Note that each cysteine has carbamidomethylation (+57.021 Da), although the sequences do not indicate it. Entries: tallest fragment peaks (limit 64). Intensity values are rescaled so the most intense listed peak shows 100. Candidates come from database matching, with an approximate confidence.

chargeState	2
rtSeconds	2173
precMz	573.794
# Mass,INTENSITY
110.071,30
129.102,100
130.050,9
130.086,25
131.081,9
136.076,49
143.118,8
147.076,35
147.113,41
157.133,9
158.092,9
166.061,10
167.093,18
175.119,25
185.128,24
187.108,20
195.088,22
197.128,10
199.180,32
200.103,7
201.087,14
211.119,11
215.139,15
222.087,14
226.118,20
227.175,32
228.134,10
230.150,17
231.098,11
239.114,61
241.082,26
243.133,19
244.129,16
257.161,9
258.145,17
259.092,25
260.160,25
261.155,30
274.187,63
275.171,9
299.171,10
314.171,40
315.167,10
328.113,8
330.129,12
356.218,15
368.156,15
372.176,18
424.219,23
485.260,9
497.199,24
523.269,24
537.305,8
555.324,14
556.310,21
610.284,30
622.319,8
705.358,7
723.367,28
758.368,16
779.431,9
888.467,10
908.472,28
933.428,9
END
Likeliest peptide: THEELLYNK [very high]
Modified residues: none | Explained intensity: 45% | From protein: NADH dehydrogenase [ubiquinone] iron-sulfur protein 8, mitochondrial (NDUFS8, P42028) | Protein's organism: Bos taurus | Measured neutral mass: 1145.573 Da | Residues whose order the peaks leave open: none
Annotated peaks: 110.071 [immonium H] | 129.102 [y(1)-H2O] | 130.086 [y(1)-NH3] | 136.076 [immonium Y] | 147.113 [y(1)] | 211.119 [a(2)] | 239.114 [b(2)] | 244.129 [y(2)-NH3] | 261.155 [y(2)] | 356.218 [internal ELL] | 368.156 [b(3)] | 372.176 [internal EEL] | 424.219 [y(3)] | 485.260 [internal EELL] | 497.199 [b(4)] | 523.269 [y(8)^2] | 537.305 [y(4)] | 610.284 [b(5)] | 705.358 [b(6)-H2O] | 723.367 [b(6)] | 779.431 [y(6)] | 908.472 [y(7)]

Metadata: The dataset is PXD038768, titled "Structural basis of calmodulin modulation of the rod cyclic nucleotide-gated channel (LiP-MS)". Material from Bos taurus was analysed. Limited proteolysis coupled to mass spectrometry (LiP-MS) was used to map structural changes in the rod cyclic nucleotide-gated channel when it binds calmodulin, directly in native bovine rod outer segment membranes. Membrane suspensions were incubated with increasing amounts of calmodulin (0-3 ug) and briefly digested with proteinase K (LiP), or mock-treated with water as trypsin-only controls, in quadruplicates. Conditions of this sample: material: rod outer segment membranes. Proteolysis: trypsin. The spectra come from Orbitrap Exploris 480, and fragmentation was by HCD.